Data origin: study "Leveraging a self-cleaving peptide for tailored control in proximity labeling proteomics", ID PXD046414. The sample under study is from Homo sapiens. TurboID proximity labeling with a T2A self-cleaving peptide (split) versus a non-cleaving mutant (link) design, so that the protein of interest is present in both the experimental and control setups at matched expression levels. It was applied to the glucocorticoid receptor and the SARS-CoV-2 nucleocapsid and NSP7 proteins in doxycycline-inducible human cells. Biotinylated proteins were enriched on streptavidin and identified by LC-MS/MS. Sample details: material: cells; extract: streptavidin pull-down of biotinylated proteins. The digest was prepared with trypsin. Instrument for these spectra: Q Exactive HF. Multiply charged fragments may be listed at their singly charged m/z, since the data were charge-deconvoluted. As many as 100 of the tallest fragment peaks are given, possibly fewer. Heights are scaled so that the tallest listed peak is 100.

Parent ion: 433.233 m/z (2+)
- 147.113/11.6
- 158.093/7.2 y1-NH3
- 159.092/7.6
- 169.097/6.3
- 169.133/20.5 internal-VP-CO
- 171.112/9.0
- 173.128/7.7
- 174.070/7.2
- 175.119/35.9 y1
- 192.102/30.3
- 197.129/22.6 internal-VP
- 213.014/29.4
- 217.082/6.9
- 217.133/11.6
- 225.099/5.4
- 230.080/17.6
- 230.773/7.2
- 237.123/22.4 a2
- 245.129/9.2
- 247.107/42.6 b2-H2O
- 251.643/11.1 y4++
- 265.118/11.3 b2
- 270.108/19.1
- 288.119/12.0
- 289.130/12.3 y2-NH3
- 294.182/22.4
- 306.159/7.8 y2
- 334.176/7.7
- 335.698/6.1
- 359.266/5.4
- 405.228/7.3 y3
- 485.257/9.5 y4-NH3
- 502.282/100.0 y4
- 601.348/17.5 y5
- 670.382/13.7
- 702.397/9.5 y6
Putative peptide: YTVPVMR
Certainty: 99%
Modified residues: none
Share of listed intensity explained: 57%
Bonds covered: 6 of 6
Protein: Mediator of RNA polymerase II transcription subunit 12 (MED12, Q93074)
Location: 149-155
Species: Homo sapiens
Precursor neutral mass: 864.451 Da